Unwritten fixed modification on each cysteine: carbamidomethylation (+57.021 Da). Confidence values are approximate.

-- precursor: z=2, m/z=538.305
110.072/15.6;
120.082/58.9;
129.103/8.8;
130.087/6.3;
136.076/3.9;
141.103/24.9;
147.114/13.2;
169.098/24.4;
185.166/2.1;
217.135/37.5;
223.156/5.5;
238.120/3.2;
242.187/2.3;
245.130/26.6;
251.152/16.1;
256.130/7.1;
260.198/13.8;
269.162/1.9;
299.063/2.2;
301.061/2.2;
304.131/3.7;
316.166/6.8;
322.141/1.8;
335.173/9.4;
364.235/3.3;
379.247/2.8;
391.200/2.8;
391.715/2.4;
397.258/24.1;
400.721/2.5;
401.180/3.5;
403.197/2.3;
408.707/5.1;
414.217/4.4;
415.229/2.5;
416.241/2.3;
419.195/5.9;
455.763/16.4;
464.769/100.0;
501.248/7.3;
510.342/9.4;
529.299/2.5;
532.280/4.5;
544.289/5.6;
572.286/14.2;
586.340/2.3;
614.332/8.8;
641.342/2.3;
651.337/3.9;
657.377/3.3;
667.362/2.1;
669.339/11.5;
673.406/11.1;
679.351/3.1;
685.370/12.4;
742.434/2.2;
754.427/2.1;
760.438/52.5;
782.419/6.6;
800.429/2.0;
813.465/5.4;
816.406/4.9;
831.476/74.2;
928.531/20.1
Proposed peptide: FPASYIHLK (confidence 99%)
Mods: none; Monoisotopic mass: 1074.5862 Da; Organism: Homo sapiens
Fragment assignments:
110.072/15.6 H immonium;
120.082/58.9 F immonium;
129.103/8.8 y(1)-H2O;
130.087/6.3 y(1)-NH3;
136.076/3.9 Y immonium;
141.103/24.9 internal PA-CO;
147.114/13.2 y(1);
169.098/24.4 internal PA;
185.166/2.1 unknown;
217.135/37.5 a(2);
223.156/5.5 internal IH-CO;
238.120/3.2 internal PAS-H2O;
242.187/2.3 y(2)-H2O;
245.130/26.6 b(2);
251.152/16.1 internal IH;
256.130/7.1 internal PAS;
260.198/13.8 y(2);
269.162/1.9 unknown;
299.063/2.2 unknown;
301.061/2.2 unknown;
304.131/3.7 internal ASY-H2O;
316.166/6.8 b(3);
322.141/1.8 internal ASY;
335.173/9.4 unknown;
364.235/3.3 internal IHL;
379.247/2.8 y(3)-H2O;
391.200/2.8 unknown;
391.715/2.4 unknown;
397.258/24.1 y(3);
400.721/2.5 unknown;
401.180/3.5 unknown;
403.197/2.3 b(4);
408.707/5.1 b(7)²⁺;
414.217/4.4 internal YIH;
415.229/2.5 unknown;
416.241/2.3 y(7)²⁺;
419.195/5.9 internal PASY;
455.763/16.4 y(8)-H2O²⁺;
464.769/100.0 y(8)²⁺;
501.248/7.3 internal SYIH;
510.342/9.4 y(4);
529.299/2.5 precursor-H2O²⁺;
532.280/4.5 internal PASYI;
544.289/5.6 unknown;
572.286/14.2 unknown;
586.340/2.3 unknown;
614.332/8.8 unknown;
641.342/2.3 unknown;
651.337/3.9 unknown;
657.377/3.3 unknown;
667.362/2.1 unknown;
669.339/11.5 internal PASYIH;
673.406/11.1 y(5);
679.351/3.1 b(6);
685.370/12.4 unknown;
742.434/2.2 y(6)-H2O;
754.427/2.1 unknown;
760.438/52.5 y(6);
782.419/6.6 unknown;
800.429/2.0 unknown;
813.465/5.4 y(7)-H2O;
816.406/4.9 b(7);
831.476/74.2 y(7);
928.531/20.1 y(8)

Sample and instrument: Material from Homo sapiens was analysed. Fragmentation was done with HCD.